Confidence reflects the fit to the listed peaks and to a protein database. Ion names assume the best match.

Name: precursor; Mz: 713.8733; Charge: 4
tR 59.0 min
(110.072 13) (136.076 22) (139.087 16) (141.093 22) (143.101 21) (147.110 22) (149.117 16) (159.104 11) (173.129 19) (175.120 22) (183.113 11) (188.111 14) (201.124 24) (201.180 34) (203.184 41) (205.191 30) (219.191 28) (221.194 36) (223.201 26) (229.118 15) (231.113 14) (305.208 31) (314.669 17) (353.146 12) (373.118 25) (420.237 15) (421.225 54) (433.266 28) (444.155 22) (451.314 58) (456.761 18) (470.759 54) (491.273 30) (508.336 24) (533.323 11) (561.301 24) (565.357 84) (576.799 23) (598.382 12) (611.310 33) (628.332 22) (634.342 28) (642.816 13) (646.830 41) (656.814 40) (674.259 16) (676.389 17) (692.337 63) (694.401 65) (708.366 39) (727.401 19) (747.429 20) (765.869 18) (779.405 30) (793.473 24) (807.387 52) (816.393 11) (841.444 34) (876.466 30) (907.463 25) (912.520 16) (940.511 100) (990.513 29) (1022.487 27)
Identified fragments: 451.314 (y(1) +K(itraq8)); 508.336 (y(2) +G); 565.357 (y(3) +G); 694.401 (y(4) +E); 793.473 (y(5) +V); 491.273 (b(2) +(itraq8)-AN(deam)); 628.332 (b(3) +H); 314.669 (b(3)++); 727.401 (b(4) +V); 841.444 (b(5) +N); 421.225 (b(5)++); 940.511 (b(6) +V); 470.759 (b(6)++); 576.799 (b(8)++ +PD); 656.814 (b(9)++ +C(cam)); 692.337 (b(10)++ +A); 765.869 (b(11)++ +F); 816.393 (b(12)++ +T); 676.389 (y(4)-H2O); 611.310 (b(3)-NH3); 807.387 (b(12)-H2O++); 912.520 (a(6)); 173.129 (internal TV-CO); 183.113 (internal TV-H2O); 201.124 (internal TV); 229.118 (internal DL); 373.118 (internal PDC(cam)); 444.155 (internal PDC(cam)A); 110.072 (Imm-H)
Sequence: (itraq8)-AN(deam)HVNVPDC(cam)AFTVTDLVEGGK(itraq8) (strong)
PTMs: an iTRAQ 8-plex tag on the N-terminus, deamidation on N2, carbamidomethylation on C9 and an iTRAQ 8-plex tag on K21
Formula: C110[13C]14H198N32[15N]2O40S
Monoisotopic mass: 2851.4636 Da
Intensity explained: 54%

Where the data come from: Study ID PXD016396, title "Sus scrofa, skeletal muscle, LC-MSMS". The analysed material came from Sus scrofa domesticus. The sample: run type: fraction series; strain: Duroc x Landrace x Large White crossbred; material: longissimus dorsi skeletal muscle; multiplexed diets: control (1.31% lysine), lysine deficiency (0.83% lysine), lysine rescue, pooled reference; fraction: 12. The digesting enzyme was trypsin. Data were collected with HCD fragmentation on Orbitrap Fusion.